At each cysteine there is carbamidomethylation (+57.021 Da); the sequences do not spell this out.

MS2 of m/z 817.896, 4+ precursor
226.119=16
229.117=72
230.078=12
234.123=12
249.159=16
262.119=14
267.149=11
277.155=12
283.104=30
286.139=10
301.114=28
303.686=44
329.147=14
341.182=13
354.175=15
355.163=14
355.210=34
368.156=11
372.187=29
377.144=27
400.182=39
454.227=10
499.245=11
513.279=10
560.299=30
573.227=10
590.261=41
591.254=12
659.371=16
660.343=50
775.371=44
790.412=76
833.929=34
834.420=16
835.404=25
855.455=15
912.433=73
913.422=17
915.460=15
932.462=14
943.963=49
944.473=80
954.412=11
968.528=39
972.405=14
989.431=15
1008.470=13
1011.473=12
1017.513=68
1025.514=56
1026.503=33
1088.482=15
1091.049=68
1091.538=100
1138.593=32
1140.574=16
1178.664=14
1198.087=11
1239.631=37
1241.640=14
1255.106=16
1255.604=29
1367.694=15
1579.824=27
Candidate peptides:
1) VEGNVNFDNVFFGYSPDKTIIHDFSAHAK (high, 99%)
Modifications: none | Elemental formula: C150H214N38O45 | Calculated mass: 3267.5625 Da | Share of listed intensity explained: 65% | Cleavages seen: 20 of 28 | Protein: ABC transporter ATP-binding protein (IGS65_003580, A0AAX1K4F0) | Organism: Streptococcus mutans | Order not fixed by the main ion series: V1-E2, N6-F7, D8-N9, P16-K18, S25-A26, H27-K29
Peak labels: 229.117: b2, 230.078: internal DN, 234.123: internal NF-CO, 262.119: internal NF, 283.104: internal EGN-H2O, 286.139: b3, 301.114: internal EGN, 329.147: internal DNV, 341.182: internal PDK, 355.210: y3, 372.187: a4, 377.144: internal NFD, 400.182: b4, 499.245: b5, 513.279: y5, 660.343: y6, 775.371: y7, 790.412: y14++, 833.929: y15++, 912.433: y8, 915.460: y16++, 943.963: y17++, 944.473: y17++ 13C, 972.405: b9-NH3, 989.431: b9, 1017.513: y18++, 1025.514: y9, 1091.049: y19++, 1138.593: y10, 1140.574: y20++, 1239.631: y11, 1255.106: y22++, 1255.604: y22++ 13C, 1579.824: y14

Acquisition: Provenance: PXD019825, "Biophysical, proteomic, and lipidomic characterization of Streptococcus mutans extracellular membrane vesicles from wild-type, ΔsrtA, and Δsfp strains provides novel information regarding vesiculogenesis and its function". The specimen is from Streptococcus mutans serotype C. Experimental condition: material: cytoplasmic membrane; medium: Terleckyj defined medium; genotype: wild type. Proteins were subjected to digestion with trypsin. Measurements were performed with Q Exactive HF as the instrument.